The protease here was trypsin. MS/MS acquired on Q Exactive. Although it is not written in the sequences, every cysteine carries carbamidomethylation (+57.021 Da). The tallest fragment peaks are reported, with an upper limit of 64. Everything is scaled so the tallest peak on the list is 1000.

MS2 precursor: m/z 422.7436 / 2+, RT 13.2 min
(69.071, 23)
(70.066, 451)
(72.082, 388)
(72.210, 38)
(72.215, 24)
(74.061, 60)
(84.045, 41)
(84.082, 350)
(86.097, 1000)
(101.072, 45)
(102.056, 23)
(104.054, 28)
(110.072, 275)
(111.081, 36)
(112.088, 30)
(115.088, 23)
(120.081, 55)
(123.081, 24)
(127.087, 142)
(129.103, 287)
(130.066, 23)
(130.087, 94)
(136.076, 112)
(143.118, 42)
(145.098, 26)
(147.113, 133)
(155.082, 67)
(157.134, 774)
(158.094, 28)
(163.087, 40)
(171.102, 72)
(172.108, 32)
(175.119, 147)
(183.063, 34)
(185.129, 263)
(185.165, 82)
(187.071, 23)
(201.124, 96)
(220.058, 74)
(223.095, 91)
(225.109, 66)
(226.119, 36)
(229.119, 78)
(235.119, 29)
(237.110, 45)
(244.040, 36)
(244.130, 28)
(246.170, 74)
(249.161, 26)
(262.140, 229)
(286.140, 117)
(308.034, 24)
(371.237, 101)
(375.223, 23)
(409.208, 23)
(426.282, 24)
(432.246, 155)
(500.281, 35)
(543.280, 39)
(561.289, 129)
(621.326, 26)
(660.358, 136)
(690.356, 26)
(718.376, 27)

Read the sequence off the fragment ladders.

The precursor has m/z 422.7436 and charge 2+, which gives a neutral mass of 843.473 Da.

y series, C-terminal residue first, counted from water plus a proton (19.018):
y1 147.113: +128.095 = K
y2 262.140: +115.027 = D
y3 375.223: +113.083 = L/I
y4 432.246: +57.023 = G
y5 561.289: +129.043 = E
y6 660.358: +99.069 = V
MH+ minus the last y ion: 184.12 = tentatively A + L/I, order unknown

Partial sequence: [184.12]VEGLDK. Any L could be I.

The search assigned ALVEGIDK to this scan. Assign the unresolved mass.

The gap of 184.12 is AL, calculated 184.121.
Total: 843.470 Da calculated, 843.473 Da from the precursor.

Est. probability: 0.99
Annotation: y1 +K at 147.11, y2 +D at 262.14, y3 +I at 375.22, y4 +G at 432.25, y5 +E at 561.29, y6 +V at 660.36, b2 +AL at 185.13, y1-H2O at 129.10, y1-NH3 at 130.09, y2-H2O at 244.13, y5-H2O at 543.28, a2 at 157.13, internal EG at 187.07, internal VE-CO at 201.12, internal VE at 229.12, internal VEG at 286.14, immonium V at 72.08, immonium E-H2O at 84.05, immonium K-NH3 at 84.08, immonium L/I at 86.10, immonium E at 102.06